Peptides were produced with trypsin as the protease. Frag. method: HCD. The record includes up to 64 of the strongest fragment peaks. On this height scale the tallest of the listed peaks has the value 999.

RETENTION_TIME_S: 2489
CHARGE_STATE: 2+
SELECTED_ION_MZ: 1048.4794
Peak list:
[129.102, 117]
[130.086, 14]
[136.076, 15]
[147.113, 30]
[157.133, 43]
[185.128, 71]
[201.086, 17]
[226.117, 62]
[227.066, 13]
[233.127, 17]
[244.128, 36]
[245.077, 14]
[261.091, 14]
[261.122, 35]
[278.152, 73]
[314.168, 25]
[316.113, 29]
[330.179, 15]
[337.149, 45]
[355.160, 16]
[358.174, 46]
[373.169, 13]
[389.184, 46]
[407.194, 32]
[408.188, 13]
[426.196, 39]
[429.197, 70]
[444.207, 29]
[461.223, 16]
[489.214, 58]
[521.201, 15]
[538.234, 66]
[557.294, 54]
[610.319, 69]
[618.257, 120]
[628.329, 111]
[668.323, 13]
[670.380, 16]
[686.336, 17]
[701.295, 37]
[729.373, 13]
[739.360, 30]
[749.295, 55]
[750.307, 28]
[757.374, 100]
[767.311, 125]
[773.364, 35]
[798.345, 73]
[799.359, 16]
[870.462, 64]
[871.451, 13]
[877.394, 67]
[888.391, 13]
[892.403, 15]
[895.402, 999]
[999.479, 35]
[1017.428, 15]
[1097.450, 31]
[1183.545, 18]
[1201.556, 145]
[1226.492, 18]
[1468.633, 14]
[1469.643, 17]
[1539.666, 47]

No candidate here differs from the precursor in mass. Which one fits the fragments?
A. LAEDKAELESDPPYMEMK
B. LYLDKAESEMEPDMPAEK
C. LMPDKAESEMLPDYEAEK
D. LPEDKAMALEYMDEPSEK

Candidate A.

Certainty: 99%
Fragment assignments: {"y7": 895.402, "b11": 1201.556, "internal-PPYME": 618.257, "y1-H2O": 129.102, "b6": 628.329, "b7": 757.374, "y2": 278.152, "y6": 798.345, "b2": 185.128, "b4": 429.197, "b6-H2O": 610.319, "y7-H2O": 877.394, "y4": 538.234, "b8": 870.462, "internal-PPYM": 489.214, "internal-PPYMEM": 749.295, "b5": 557.294, "y13": 1539.666, "internal-PPY": 358.174, "y3-H2O": 389.184, "a2": 157.133, "y5": 701.295, "internal-DK": 244.128, "y2-NH3": 261.122, "y3": 407.194, "y9": 1097.450, "y1": 147.113, "b7-H2O": 739.360, "internal-AED": 316.113, "internal-AEDK": 444.207, "b3": 314.168, "b11-H2O": 1183.545, "y10": 1226.492, "internal-AE": 201.086, "y12 13C": 1469.643, "internal-EDK-H2O": 355.160, "y4-NH3": 521.201, "imm. Y": 136.076, "internal-ME": 261.091, "y1-NH3": 130.086, "y12": 1468.633, "internal-ED": 245.077, "a7": 729.373, "internal-EDK": 373.169, "internal-ED-H2O": 227.066}